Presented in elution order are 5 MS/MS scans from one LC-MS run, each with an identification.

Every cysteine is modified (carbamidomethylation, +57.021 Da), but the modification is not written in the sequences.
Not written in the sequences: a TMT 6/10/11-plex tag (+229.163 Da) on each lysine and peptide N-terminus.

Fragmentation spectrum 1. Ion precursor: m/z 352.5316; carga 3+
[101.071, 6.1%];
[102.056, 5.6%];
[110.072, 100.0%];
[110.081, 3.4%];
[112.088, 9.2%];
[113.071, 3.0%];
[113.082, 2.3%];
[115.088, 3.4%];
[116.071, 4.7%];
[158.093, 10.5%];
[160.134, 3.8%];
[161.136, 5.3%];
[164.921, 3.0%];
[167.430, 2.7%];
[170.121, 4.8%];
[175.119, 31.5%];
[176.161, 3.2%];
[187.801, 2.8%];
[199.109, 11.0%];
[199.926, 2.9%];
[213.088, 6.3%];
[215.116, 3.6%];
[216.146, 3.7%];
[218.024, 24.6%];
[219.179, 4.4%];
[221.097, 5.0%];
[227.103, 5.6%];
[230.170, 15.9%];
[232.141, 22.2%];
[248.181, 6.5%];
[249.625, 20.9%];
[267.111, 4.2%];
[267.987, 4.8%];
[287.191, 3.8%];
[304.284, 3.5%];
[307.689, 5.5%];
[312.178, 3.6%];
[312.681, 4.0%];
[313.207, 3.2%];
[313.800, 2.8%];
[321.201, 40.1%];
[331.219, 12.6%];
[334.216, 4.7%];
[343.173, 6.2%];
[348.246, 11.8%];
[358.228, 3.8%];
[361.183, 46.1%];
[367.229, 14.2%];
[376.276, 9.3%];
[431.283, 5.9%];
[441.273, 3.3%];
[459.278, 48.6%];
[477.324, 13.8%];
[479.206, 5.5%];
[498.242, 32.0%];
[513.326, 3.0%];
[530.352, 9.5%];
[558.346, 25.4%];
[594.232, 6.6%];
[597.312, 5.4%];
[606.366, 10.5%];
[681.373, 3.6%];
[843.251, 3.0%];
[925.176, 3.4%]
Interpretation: TQVHEGR (secure, 99%)
Precursor mass error: +0.7 ppm
Fragment annotation:
[101.071, 6.1%] (imm Q);
[102.056, 5.6%] (imm E);
[110.072, 100.0%] (imm H);
[110.081, 3.4%] (n/a);
[112.088, 9.2%] (imm R-NH3);
[113.071, 3.0%] (n/a);
[113.082, 2.3%] (n/a);
[115.088, 3.4%] (n/a);
[116.071, 4.7%] (n/a);
[158.093, 10.5%] (y1-NH3);
[160.134, 3.8%] (n/a);
[161.136, 5.3%] (n/a);
[164.921, 3.0%] (n/a);
[167.430, 2.7%] (n/a);
[170.121, 4.8%] (n/a);
[175.119, 31.5%] (y1);
[176.161, 3.2%] (n/a);
[187.801, 2.8%] (n/a);
[199.109, 11.0%] (n/a);
[199.926, 2.9%] (n/a);
[213.088, 6.3%] (n/a);
[215.116, 3.6%] (y2-NH3);
[216.146, 3.7%] (n/a);
[218.024, 24.6%] (n/a);
[219.179, 4.4%] (n/a);
[221.097, 5.0%] (n/a);
[227.103, 5.6%] (n/a);
[230.170, 15.9%] (tag ion);
[232.141, 22.2%] (y2);
[248.181, 6.5%] (n/a);
[249.625, 20.9%] (y4++);
[267.111, 4.2%] (int HE);
[267.987, 4.8%] (n/a);
[287.191, 3.8%] (n/a);
[304.284, 3.5%] (n/a);
[307.689, 5.5%] (n/a);
[312.178, 3.6%] (n/a);
[312.681, 4.0%] (n/a);
[313.207, 3.2%] (n/a);
[313.800, 2.8%] (n/a);
[321.201, 40.1%] (n/a);
[331.219, 12.6%] (b1);
[334.216, 4.7%] (n/a);
[343.173, 6.2%] (y3-H2O);
[348.246, 11.8%] (n/a);
[358.228, 3.8%] (n/a);
[361.183, 46.1%] (y3);
[367.229, 14.2%] (n/a);
[376.276, 9.3%] (n/a);
[431.283, 5.9%] (a2);
[441.273, 3.3%] (n/a);
[459.278, 48.6%] (b2);
[477.324, 13.8%] (n/a);
[479.206, 5.5%] (n/a);
[498.242, 32.0%] (y4);
[513.326, 3.0%] (n/a);
[530.352, 9.5%] (a3);
[558.346, 25.4%] (b3);
[594.232, 6.6%] (n/a);
[597.312, 5.4%] (y5);
[606.366, 10.5%] (n/a);
[681.373, 3.6%] (n/a);
[843.251, 3.0%] (n/a);
[925.176, 3.4%] (n/a)

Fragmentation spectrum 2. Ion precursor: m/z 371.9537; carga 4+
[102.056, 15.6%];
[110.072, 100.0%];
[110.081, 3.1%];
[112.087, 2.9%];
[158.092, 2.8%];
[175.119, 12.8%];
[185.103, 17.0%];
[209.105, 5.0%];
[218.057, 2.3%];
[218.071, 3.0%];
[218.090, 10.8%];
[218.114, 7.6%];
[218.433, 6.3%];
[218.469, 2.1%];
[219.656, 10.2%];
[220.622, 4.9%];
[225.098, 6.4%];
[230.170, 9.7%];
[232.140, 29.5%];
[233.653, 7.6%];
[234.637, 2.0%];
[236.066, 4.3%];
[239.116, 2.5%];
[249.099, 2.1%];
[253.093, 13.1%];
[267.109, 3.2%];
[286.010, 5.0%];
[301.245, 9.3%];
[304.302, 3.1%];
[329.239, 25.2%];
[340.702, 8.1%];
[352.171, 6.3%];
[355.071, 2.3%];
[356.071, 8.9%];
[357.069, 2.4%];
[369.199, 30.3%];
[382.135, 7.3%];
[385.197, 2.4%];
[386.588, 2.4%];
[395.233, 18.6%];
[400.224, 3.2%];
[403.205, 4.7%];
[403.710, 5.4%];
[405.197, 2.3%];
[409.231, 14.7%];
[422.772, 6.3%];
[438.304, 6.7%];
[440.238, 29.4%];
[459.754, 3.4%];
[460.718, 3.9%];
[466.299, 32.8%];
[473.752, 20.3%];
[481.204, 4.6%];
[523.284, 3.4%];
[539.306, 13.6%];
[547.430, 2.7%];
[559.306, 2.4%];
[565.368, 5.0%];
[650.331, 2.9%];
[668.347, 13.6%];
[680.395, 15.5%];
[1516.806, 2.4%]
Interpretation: VHVDHEVAHGR (secure, 99%)
Precursor mass error: +0.7 ppm
Fragment annotation:
[102.056, 15.6%] (imm E);
[110.072, 100.0%] (imm H);
[110.081, 3.1%] (n/a);
[112.087, 2.9%] (imm R-NH3);
[158.092, 2.8%] (y1-NH3);
[175.119, 12.8%] (y1);
[185.103, 17.0%] (y3++);
[209.105, 5.0%] (int AH);
[218.057, 2.3%] (n/a);
[218.071, 3.0%] (n/a);
[218.090, 10.8%] (n/a);
[218.114, 7.6%] (n/a);
[218.433, 6.3%] (n/a);
[218.469, 2.1%] (n/a);
[219.656, 10.2%] (n/a);
[220.622, 4.9%] (y4++);
[225.098, 6.4%] (int DH-CO);
[230.170, 9.7%] (tag ion);
[232.140, 29.5%] (y2);
[233.653, 7.6%] (b2++);
[234.637, 2.0%] (n/a);
[236.066, 4.3%] (n/a);
[239.116, 2.5%] (int HE-CO);
[249.099, 2.1%] (int HE-H2O);
[253.093, 13.1%] (int DH);
[267.109, 3.2%] (int HE);
[286.010, 5.0%] (n/a);
[301.245, 9.3%] (a1);
[304.302, 3.1%] (n/a);
[329.239, 25.2%] (b1);
[340.702, 8.1%] (b4++);
[352.171, 6.3%] (y3-NH3);
[355.071, 2.3%] (n/a);
[356.071, 8.9%] (n/a);
[357.069, 2.4%] (n/a);
[369.199, 30.3%] (y3);
[382.135, 7.3%] (int DHE);
[385.197, 2.4%] (n/a);
[386.588, 2.4%] (n/a);
[395.233, 18.6%] (n/a);
[400.224, 3.2%] (b5-H2O++);
[403.205, 4.7%] (y7++);
[403.710, 5.4%] (n/a);
[405.197, 2.3%] (n/a);
[409.231, 14.7%] (b5++);
[422.772, 6.3%] (n/a);
[438.304, 6.7%] (a2);
[440.238, 29.4%] (y4);
[459.754, 3.4%] (n/a);
[460.718, 3.9%] (y8++);
[466.299, 32.8%] (b2);
[473.752, 20.3%] (b6++);
[481.204, 4.6%] (int VDHE);
[523.284, 3.4%] (b7++);
[539.306, 13.6%] (y5);
[547.430, 2.7%] (n/a);
[559.306, 2.4%] (n/a);
[565.368, 5.0%] (b3);
[650.331, 2.9%] (y6-H2O);
[668.347, 13.6%] (y6);
[680.395, 15.5%] (b4);
[1516.806, 2.4%] (n/a)

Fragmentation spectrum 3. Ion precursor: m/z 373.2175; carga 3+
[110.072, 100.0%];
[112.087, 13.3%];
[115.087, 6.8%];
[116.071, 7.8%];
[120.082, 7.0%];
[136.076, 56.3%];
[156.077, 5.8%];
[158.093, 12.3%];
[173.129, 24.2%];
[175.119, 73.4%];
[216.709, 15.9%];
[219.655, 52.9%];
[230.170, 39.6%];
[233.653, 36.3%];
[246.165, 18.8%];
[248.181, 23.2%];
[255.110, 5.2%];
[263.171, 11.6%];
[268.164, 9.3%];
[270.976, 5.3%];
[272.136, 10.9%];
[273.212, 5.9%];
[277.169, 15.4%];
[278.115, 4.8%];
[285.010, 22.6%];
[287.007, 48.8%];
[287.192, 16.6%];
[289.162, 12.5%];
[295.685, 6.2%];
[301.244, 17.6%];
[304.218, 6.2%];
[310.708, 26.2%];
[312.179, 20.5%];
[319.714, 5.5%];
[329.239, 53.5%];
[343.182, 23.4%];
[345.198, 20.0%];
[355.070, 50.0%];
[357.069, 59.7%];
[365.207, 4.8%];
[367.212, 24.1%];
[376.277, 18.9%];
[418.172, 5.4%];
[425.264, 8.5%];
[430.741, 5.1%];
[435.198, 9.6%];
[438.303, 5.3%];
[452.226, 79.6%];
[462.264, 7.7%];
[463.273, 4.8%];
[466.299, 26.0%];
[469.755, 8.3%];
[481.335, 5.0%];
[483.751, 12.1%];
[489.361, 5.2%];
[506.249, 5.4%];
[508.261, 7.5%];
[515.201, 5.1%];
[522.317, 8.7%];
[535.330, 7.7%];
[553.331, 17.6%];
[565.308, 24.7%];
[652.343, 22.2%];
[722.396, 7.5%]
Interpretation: VHSIYNR (secure, 99%)
Precursor mass error: +5.7 ppm
Fragment annotation:
[110.072, 100.0%] (imm H);
[112.087, 13.3%] (imm R-NH3);
[115.087, 6.8%] (n/a);
[116.071, 7.8%] (n/a);
[120.082, 7.0%] (n/a);
[136.076, 56.3%] (imm Y);
[156.077, 5.8%] (n/a);
[158.093, 12.3%] (y1-NH3);
[173.129, 24.2%] (n/a);
[175.119, 73.4%] (y1);
[216.709, 15.9%] (n/a);
[219.655, 52.9%] (n/a);
[230.170, 39.6%] (tag ion);
[233.653, 36.3%] (b2++);
[246.165, 18.8%] (n/a);
[248.181, 23.2%] (n/a);
[255.110, 5.2%] (n/a);
[263.171, 11.6%] (n/a);
[268.164, 9.3%] (b3-H2O++);
[270.976, 5.3%] (n/a);
[272.136, 10.9%] (y2-NH3);
[273.212, 5.9%] (n/a);
[277.169, 15.4%] (b3++);
[278.115, 4.8%] (int YN);
[285.010, 22.6%] (n/a);
[287.007, 48.8%] (n/a);
[287.192, 16.6%] (n/a);
[289.162, 12.5%] (y2);
[295.685, 6.2%] (n/a);
[301.244, 17.6%] (a1);
[304.218, 6.2%] (n/a);
[310.708, 26.2%] (n/a);
[312.179, 20.5%] (n/a);
[319.714, 5.5%] (n/a);
[329.239, 53.5%] (b1);
[343.182, 23.4%] (n/a);
[345.198, 20.0%] (n/a);
[355.070, 50.0%] (n/a);
[357.069, 59.7%] (n/a);
[365.207, 4.8%] (n/a);
[367.212, 24.1%] (parent-H2O+++);
[376.277, 18.9%] (n/a);
[418.172, 5.4%] (n/a);
[425.264, 8.5%] (n/a);
[430.741, 5.1%] (n/a);
[435.198, 9.6%] (y3-NH3);
[438.303, 5.3%] (a2);
[452.226, 79.6%] (y3);
[462.264, 7.7%] (n/a);
[463.273, 4.8%] (n/a);
[466.299, 26.0%] (b2);
[469.755, 8.3%] (n/a);
[481.335, 5.0%] (n/a);
[483.751, 12.1%] (n/a);
[489.361, 5.2%] (n/a);
[506.249, 5.4%] (n/a);
[508.261, 7.5%] (n/a);
[515.201, 5.1%] (n/a);
[522.317, 8.7%] (n/a);
[535.330, 7.7%] (n/a);
[553.331, 17.6%] (b3);
[565.308, 24.7%] (y4);
[652.343, 22.2%] (y5);
[722.396, 7.5%] (n/a)

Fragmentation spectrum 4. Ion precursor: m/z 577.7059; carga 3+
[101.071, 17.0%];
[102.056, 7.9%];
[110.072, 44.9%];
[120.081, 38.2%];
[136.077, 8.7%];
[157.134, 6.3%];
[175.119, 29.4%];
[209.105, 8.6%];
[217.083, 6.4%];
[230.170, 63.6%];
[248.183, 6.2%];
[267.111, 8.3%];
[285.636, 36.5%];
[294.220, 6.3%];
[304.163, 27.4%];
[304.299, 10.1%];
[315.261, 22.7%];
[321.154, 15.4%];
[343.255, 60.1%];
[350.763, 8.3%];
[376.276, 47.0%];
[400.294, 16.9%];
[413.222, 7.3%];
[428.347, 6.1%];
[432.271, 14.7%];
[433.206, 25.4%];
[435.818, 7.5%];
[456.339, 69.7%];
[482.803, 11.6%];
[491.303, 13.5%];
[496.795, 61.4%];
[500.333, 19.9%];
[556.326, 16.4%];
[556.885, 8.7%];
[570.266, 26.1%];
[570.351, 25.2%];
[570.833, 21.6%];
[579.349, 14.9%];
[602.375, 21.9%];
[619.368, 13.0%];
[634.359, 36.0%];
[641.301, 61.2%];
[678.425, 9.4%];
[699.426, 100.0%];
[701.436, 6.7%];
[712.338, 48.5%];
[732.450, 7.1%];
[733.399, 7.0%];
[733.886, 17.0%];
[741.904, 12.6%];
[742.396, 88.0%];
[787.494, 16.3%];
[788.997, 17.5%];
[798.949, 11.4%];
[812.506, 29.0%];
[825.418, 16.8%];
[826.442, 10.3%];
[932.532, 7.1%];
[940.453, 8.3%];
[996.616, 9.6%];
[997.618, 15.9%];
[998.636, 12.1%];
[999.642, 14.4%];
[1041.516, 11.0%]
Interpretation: KIVAELQDK (probable, 90%)
Precursor mass error: +2.8 ppm
Fragment annotation:
[101.071, 17.0%] (imm Q);
[102.056, 7.9%] (imm E);
[110.072, 44.9%] (n/a);
[120.081, 38.2%] (n/a);
[136.077, 8.7%] (n/a);
[157.134, 6.3%] (n/a);
[175.119, 29.4%] (n/a);
[209.105, 8.6%] (n/a);
[217.083, 6.4%] (n/a);
[230.170, 63.6%] (tag ion);
[248.183, 6.2%] (n/a);
[267.111, 8.3%] (n/a);
[285.636, 36.5%] (n/a);
[294.220, 6.3%] (b1++);
[304.163, 27.4%] (n/a);
[304.299, 10.1%] (n/a);
[315.261, 22.7%] (n/a);
[321.154, 15.4%] (n/a);
[343.255, 60.1%] (n/a);
[350.763, 8.3%] (b2++);
[376.276, 47.0%] (y1);
[400.294, 16.9%] (b3++);
[413.222, 7.3%] (n/a);
[428.347, 6.1%] (n/a);
[432.271, 14.7%] (n/a);
[433.206, 25.4%] (n/a);
[435.818, 7.5%] (b4++);
[456.339, 69.7%] (n/a);
[482.803, 11.6%] (n/a);
[491.303, 13.5%] (y2);
[496.795, 61.4%] (n/a);
[500.333, 19.9%] (b5++);
[556.326, 16.4%] (n/a);
[556.885, 8.7%] (b6++);
[570.266, 26.1%] (n/a);
[570.351, 25.2%] (n/a);
[570.833, 21.6%] (n/a);
[579.349, 14.9%] (n/a);
[602.375, 21.9%] (n/a);
[619.368, 13.0%] (y3);
[634.359, 36.0%] (n/a);
[641.301, 61.2%] (n/a);
[678.425, 9.4%] (b8++);
[699.426, 100.0%] (n/a);
[701.436, 6.7%] (n/a);
[712.338, 48.5%] (n/a);
[732.450, 7.1%] (y4);
[733.399, 7.0%] (n/a);
[733.886, 17.0%] (n/a);
[741.904, 12.6%] (n/a);
[742.396, 88.0%] (n/a);
[787.494, 16.3%] (n/a);
[788.997, 17.5%] (n/a);
[798.949, 11.4%] (n/a);
[812.506, 29.0%] (n/a);
[825.418, 16.8%] (n/a);
[826.442, 10.3%] (n/a);
[932.532, 7.1%] (y6);
[940.453, 8.3%] (n/a);
[996.616, 9.6%] (n/a);
[997.618, 15.9%] (n/a);
[998.636, 12.1%] (n/a);
[999.642, 14.4%] (b5);
[1041.516, 11.0%] (n/a)
Probable co-eluting peptide: KFEEFQTDLAAHEER [z=4] - y1 175.12, y2 304.16, y3 433.21, y4 570.27, y5 641.30, y6 712.34, y8 940.45

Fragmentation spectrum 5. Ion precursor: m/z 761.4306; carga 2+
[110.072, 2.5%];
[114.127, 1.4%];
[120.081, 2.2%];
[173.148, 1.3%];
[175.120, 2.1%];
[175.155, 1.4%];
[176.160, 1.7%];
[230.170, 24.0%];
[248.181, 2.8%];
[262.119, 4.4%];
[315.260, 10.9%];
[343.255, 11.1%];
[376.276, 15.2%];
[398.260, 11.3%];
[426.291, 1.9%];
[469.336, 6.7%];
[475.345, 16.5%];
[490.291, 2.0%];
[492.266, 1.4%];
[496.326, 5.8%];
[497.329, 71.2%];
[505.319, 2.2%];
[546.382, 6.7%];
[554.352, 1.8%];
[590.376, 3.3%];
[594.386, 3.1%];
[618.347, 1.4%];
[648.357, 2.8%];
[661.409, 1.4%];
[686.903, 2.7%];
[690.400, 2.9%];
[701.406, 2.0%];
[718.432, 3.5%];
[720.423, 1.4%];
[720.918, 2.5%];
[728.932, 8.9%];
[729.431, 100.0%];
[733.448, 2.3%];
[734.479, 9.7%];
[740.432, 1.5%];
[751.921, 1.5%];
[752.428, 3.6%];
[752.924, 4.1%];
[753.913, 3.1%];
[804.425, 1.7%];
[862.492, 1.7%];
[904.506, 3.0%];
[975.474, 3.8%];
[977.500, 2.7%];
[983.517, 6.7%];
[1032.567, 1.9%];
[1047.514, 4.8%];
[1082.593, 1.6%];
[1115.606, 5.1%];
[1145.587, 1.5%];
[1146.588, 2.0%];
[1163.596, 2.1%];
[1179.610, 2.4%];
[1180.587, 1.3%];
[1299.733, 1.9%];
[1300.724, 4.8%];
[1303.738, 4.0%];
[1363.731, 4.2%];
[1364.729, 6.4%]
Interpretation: IM(+15.99)QWQDVK (secure, 99%)
Precursor mass error: +2.6 ppm
Fragment annotation:
[110.072, 2.5%] (n/a);
[114.127, 1.4%] (n/a);
[120.081, 2.2%] (n/a);
[173.148, 1.3%] (n/a);
[175.120, 2.1%] (n/a);
[175.155, 1.4%] (n/a);
[176.160, 1.7%] (n/a);
[230.170, 24.0%] (tag ion);
[248.181, 2.8%] (n/a);
[262.119, 4.4%] (n/a);
[315.260, 10.9%] (a1);
[343.255, 11.1%] (b1);
[376.276, 15.2%] (y1);
[398.260, 11.3%] (n/a);
[426.291, 1.9%] (b2-CH4SO);
[469.336, 6.7%] (n/a);
[475.345, 16.5%] (y2);
[490.291, 2.0%] (b2);
[492.266, 1.4%] (n/a);
[496.326, 5.8%] (n/a);
[497.329, 71.2%] (n/a);
[505.319, 2.2%] (n/a);
[546.382, 6.7%] (n/a);
[554.352, 1.8%] (b3-CH4SO);
[590.376, 3.3%] (y3);
[594.386, 3.1%] (n/a);
[618.347, 1.4%] (b3);
[648.357, 2.8%] (n/a);
[661.409, 1.4%] (n/a);
[686.903, 2.7%] (n/a);
[690.400, 2.9%] (n/a);
[701.406, 2.0%] (y4-NH3);
[718.432, 3.5%] (y4);
[720.423, 1.4%] (n/a);
[720.918, 2.5%] (n/a);
[728.932, 8.9%] (n/a);
[729.431, 100.0%] (parent-CH4SO++);
[733.448, 2.3%] (n/a);
[734.479, 9.7%] (n/a);
[740.432, 1.5%] (b4-CH4SO);
[751.921, 1.5%] (n/a);
[752.428, 3.6%] (parent-H2O++);
[752.924, 4.1%] (parent-NH3++);
[753.913, 3.1%] (n/a);
[804.425, 1.7%] (b4);
[862.492, 1.7%] (n/a);
[904.506, 3.0%] (y5);
[975.474, 3.8%] (n/a);
[977.500, 2.7%] (n/a);
[983.517, 6.7%] (b6-CH4SO);
[1032.567, 1.9%] (y6);
[1047.514, 4.8%] (b6);
[1082.593, 1.6%] (n/a);
[1115.606, 5.1%] (y7-CH4SO);
[1145.587, 1.5%] (n/a);
[1146.588, 2.0%] (b7);
[1163.596, 2.1%] (n/a);
[1179.610, 2.4%] (y7);
[1180.587, 1.3%] (n/a);
[1299.733, 1.9%] (n/a);
[1300.724, 4.8%] (n/a);
[1303.738, 4.0%] (n/a);
[1363.731, 4.2%] (n/a);
[1364.729, 6.4%] (n/a)

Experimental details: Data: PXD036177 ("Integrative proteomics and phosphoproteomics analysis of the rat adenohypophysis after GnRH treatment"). The sample was sourced from Rattus norvegicus. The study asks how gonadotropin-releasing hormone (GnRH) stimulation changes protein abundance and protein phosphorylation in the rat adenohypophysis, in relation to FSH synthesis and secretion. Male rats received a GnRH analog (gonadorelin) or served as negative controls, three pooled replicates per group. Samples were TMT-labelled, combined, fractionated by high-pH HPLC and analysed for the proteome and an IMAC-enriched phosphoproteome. The sample: material: adenohypophysis; multiplexed conditions: negative control and GnRH (gonadorelin) treated. Digest: trypsin. These are HCD spectra acquired on Q Exactive HF.